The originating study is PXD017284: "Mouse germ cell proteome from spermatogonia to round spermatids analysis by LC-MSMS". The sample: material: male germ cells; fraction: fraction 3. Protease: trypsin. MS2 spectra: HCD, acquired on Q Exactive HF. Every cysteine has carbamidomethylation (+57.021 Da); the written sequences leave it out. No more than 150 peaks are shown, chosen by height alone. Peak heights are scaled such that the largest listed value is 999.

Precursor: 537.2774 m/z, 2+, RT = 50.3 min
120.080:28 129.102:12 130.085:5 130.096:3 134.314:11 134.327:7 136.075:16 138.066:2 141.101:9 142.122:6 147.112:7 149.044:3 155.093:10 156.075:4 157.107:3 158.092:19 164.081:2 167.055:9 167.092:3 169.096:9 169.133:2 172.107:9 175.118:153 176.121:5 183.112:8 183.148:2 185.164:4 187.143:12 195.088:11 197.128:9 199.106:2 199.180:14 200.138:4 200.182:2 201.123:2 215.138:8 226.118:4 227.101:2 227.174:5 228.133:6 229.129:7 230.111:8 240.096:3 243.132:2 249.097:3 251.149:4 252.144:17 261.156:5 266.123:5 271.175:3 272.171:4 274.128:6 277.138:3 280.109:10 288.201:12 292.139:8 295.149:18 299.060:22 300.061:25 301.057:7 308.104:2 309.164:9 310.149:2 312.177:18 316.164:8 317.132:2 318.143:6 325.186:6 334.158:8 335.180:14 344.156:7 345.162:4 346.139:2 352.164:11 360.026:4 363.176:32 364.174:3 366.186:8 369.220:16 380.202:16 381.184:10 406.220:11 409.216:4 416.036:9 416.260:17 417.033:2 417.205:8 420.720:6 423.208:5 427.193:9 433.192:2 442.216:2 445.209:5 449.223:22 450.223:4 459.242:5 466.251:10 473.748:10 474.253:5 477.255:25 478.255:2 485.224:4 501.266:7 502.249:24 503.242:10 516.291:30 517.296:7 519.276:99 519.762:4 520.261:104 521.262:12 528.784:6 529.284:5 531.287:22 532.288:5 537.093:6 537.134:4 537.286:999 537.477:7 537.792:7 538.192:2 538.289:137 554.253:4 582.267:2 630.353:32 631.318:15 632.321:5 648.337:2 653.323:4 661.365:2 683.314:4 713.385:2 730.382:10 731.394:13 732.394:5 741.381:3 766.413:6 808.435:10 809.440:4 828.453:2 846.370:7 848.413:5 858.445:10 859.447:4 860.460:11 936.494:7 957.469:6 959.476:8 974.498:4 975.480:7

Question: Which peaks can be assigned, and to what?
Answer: 175.118 is y1+ +R, 288.201 is y2+ +L, 661.365 is y5+ +LME, 808.435 is y6+ +F, 936.494 is y7+ +Q, 266.123 is b2+ +HQ, 157.107 is y1-H2O+, 158.092 is y1-NH3+, 271.175 is y2-NH3+, 249.097 is b2-NH3+, 120.080 is imm. F, 176.121 is y1+ 13C, 809.440 is y6+ 13C

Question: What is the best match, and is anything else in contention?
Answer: HQFLMELR [0.90]
Probable co-eluting peptide: ITQVDFPPR/2 at m/z 536.79, with 215.138 is b2+, 272.171 is y2+, 369.220 is y3+, 516.291 is y4+, 631.318 is y5+, 730.382 is y6+, 858.445 is y7+